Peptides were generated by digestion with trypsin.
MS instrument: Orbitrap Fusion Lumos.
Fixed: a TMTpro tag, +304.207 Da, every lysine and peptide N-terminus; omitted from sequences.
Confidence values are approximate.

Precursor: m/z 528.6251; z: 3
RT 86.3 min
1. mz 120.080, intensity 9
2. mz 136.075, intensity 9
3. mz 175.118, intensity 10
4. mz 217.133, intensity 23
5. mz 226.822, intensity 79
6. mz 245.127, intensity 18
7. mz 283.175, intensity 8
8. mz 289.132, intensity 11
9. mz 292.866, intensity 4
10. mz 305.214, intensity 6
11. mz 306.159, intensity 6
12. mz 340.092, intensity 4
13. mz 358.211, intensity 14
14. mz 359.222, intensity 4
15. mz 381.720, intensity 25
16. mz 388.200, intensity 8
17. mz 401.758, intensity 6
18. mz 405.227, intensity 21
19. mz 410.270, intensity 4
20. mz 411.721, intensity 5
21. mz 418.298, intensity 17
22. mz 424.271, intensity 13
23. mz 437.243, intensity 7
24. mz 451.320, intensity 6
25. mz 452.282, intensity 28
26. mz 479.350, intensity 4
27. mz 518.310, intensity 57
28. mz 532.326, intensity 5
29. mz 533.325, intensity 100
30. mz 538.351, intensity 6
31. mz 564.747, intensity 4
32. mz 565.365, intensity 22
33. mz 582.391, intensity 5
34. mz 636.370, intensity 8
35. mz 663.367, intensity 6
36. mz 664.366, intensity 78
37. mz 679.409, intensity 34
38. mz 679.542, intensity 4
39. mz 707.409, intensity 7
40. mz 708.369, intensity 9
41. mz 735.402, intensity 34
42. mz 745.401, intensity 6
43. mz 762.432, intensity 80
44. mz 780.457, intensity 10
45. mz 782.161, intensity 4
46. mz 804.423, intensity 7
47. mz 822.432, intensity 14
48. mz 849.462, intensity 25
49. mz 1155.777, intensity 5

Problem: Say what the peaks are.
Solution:
175.12 y1 +R
306.16 y2 +M
405.23 y3 +V
518.31 y4 +I
762.43 y6 +PF
381.72 y6++
849.46 y7 +S
418.30 b1 +I
533.33 b2 +D
664.37 b3 +M
735.40 b4 +A
822.43 b5 +S
289.13 y2-NH3
388.20 y3-NH3
745.40 y6-NH3
804.42 b5-H2O
636.37 a3
707.41 a4
217.13 int. PF-CO
245.13 int. PF
358.21 int. PFI
120.08 immonium F
305.21 intact tag

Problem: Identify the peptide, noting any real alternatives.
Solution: IDMASPFIVMR, probability 0.99